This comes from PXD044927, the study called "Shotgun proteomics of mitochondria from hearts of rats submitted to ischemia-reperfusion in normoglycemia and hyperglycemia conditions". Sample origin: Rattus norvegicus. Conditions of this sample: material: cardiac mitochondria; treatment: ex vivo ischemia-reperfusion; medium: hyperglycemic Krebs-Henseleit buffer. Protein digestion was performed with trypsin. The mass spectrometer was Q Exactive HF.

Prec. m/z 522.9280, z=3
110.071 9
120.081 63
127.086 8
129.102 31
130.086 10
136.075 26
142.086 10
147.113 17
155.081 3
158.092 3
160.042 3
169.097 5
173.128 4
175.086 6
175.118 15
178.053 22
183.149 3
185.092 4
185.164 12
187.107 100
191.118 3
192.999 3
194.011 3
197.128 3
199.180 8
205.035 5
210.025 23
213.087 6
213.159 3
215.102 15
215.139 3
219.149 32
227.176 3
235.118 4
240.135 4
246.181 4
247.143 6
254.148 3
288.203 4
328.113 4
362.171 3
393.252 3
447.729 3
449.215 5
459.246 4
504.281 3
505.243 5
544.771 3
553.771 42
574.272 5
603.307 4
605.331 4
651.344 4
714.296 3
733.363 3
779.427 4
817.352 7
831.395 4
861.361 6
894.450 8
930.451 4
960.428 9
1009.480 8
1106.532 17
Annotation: y(1) (147.113); y(2) (246.181); y(3) (393.252); y(3)²⁺ (197.128); y(6) (779.427); y(7) (894.450); y(7)²⁺ (447.729); y(8) (1009.480); y(8)²⁺ (505.243); y(9) (1106.532); y(9)²⁺ (553.771); y(10)²⁺ (603.307); b(2) (215.102); b(3) (362.171); y(1)-H2O (129.102); y(1)-NH3 (130.086); y(4)-H2O (504.281); y(9)-H2O²⁺ (544.771); a(2) (187.107); int. PD-CO (185.092); int. PD (213.087); int. VF-CO (219.149); int. VF (247.143); int. PDD (328.113); int. PDDKEE (714.296); imm F (120.081)
Top hit: DVFVPDDKEEFVK
Confidence: very strong, 99%
PTMs: none | Theoretical neutral mass: 1565.7613 Da | Mass error: +0.5 ppm | Matched intensity: 61% | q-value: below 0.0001 | Protein match: Myosin-7 (Myh7, P02564) | Species: Rattus norvegicus